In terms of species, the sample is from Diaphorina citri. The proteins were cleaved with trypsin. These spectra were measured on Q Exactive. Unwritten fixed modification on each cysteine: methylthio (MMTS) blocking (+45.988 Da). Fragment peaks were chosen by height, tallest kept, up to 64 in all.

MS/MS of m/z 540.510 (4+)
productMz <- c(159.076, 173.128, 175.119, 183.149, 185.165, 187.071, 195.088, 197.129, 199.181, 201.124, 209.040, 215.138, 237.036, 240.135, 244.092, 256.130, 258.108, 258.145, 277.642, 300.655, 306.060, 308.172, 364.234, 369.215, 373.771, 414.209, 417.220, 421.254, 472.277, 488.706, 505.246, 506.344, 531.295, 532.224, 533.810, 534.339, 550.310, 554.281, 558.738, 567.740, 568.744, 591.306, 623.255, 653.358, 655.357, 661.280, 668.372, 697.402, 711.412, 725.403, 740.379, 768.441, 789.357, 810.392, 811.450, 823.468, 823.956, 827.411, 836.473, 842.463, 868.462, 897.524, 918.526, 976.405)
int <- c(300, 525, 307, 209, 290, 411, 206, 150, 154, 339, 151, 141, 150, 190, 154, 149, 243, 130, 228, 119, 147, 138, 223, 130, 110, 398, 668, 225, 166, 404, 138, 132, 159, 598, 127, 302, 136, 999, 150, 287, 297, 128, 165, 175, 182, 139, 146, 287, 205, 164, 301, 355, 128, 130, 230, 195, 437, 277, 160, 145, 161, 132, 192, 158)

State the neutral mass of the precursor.
Multiplying (m/z − 1.00728) by 4 gives a neutral mass of 2158.011 Da.

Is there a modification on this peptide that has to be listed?
No.

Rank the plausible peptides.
{"IIHGLYAAGEASCSSVHGANR": "99%"}

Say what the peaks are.
175.119: y1, 417.220: y4, 554.281: y5, 277.642: y5++, 740.379: y7, 827.411: y8, 414.209: y8++, 976.405: y9, 488.706: y9++, 532.224: y10++, 567.740: y11++, 364.234: b3, 421.254: b4, 534.339: b5, 697.402: b6, 768.441: b7, 810.392: y8-NH3, 558.738: y11-H2O++, 623.255: y12-H2O++, 199.181: a2, 506.344: a5, 159.076: int. AS, 187.071: int. GE, 195.088: int. HG, 209.040: int. SC-CO, 237.036: int. SC, 258.108: int. AGE, 308.172: int. IHG

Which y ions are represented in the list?
y1, y4, y5, y7, y8, y9, y10 and y11.

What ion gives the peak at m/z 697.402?
The signal at m/z 697.402 corresponds to b6, namely the first 6 residues (IIHGLY), charge 1+.

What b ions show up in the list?
b3, b4, b5, b6 and b7.